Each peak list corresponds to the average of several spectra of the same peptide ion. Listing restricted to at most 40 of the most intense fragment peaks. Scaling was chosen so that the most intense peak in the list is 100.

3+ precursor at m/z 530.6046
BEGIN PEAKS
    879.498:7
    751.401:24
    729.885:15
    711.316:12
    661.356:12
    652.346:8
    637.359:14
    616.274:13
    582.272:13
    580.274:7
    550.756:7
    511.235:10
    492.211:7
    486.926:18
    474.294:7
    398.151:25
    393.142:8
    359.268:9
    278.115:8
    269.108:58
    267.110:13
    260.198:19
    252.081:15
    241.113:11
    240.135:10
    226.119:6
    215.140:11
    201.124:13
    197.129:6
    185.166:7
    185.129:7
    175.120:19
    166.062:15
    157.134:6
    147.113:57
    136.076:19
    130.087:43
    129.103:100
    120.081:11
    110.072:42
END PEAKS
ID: MHELAEKNYDVIK
Est. probability: 99%
Competing matches: none
Mods: none
Chemical formula: C70H112N18O22S
Bond coverage: 12 of 12
Protein's organism: Escherichia coli
Order not fixed by the main ion series: none
Peak identities: immonium H (110.07), y1-H2O (129.10), y1-NH3 (130.09), immonium Y (136.08), y1 (147.11), internal-LA-CO (157.13), internal-LA (185.13), a2 (241.11), y2 (260.20), internal-HE (267.11), b2 (269.11), internal-NY (278.12), y3 (359.27), internal-NYD (393.14), b3 (398.15), y4 (474.29), y12(3+) (486.93), internal-NYDV (492.21), b4 (511.24), b5 (582.27), b10(2+) (616.27), y5 (637.36), y11-H2O(2+) (652.35), y11(2+) (661.36), b6 (711.32), y12(2+) (729.89), y6 (751.40), y7 (879.50)

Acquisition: Sample organism: Escherichia coli. The fragmentation method was HCD.